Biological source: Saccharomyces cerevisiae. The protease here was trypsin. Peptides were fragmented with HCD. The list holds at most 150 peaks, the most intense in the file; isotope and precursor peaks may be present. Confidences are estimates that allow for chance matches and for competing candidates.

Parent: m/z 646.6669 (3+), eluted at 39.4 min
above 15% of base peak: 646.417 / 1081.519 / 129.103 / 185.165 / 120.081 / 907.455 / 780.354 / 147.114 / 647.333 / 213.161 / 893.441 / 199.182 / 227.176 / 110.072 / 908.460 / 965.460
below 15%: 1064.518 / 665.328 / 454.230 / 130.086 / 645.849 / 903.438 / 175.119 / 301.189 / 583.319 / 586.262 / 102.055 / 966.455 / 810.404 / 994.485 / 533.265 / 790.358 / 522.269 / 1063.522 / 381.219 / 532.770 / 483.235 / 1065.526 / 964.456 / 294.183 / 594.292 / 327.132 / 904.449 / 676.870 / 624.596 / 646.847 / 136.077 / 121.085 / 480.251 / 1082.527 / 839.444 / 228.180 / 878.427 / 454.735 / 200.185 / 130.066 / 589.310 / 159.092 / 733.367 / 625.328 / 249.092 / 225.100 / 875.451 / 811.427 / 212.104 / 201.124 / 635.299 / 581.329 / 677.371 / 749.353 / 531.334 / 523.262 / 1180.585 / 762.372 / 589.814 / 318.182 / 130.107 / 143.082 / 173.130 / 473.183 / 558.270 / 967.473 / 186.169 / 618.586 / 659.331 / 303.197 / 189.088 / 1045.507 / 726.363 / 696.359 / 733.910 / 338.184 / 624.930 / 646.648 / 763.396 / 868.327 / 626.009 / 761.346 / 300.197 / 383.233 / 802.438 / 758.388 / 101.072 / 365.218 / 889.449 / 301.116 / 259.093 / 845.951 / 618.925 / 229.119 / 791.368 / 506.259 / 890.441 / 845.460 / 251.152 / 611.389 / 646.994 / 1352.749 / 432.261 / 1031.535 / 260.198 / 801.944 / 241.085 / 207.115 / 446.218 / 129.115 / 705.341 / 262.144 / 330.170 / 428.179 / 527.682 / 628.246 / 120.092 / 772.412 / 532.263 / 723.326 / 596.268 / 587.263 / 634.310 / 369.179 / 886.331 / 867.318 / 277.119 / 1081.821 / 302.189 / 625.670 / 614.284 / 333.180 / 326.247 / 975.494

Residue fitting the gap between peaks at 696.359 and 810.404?
The observed gap, 114.045, agrees with the residue mass of asparagine (N), 114.043.

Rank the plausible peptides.
#1 M[+15.9949]TSHLFGLKPNDTVSFK (99%)

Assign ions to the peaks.
110.072: H immonium; 120.081: F immonium; 121.085: F immonium 13C; 129.103: y1-H2O; 130.086: y1-NH3; 147.114: y1; 249.092: b2; 294.183: y2; 318.182: internal-LFG; 327.132: internal-PND; 338.184: internal-SHL; 381.219: y3; 428.179: internal-PNDT; 454.230: y8++; 454.735: y8++ 13C; 473.183: b4; 522.269: b5-CH4SO; 558.270: a5; 581.329: y5; 586.262: b5; 587.263: b5 13C; 614.284: internal-PNDTVS; 676.870: y12++; 677.371: y12++ 13C; 696.359: y6; 726.363: b7-CH4SO; 790.358: b7; 791.368: b7 13C; 801.944: y14++; 810.404: y7; 839.444: b8-CH4SO; 845.460: y15++; 875.451: a8; 889.449: y8-H2O; 890.441: y8-NH3; 903.438: b8; 904.449: b8 13C; 907.455: y8; 908.460: y8 13C; 1031.535: b9; 1352.749: y12
Likely also present: LVSTIDANFADK (2+), giving 213.161: b2; 333.180: y3; 480.251: y4; 594.292: y5; 665.328: y6; 780.354: y7; 893.441: y8; 994.485: y9; 1081.519: y10; 1180.585: y11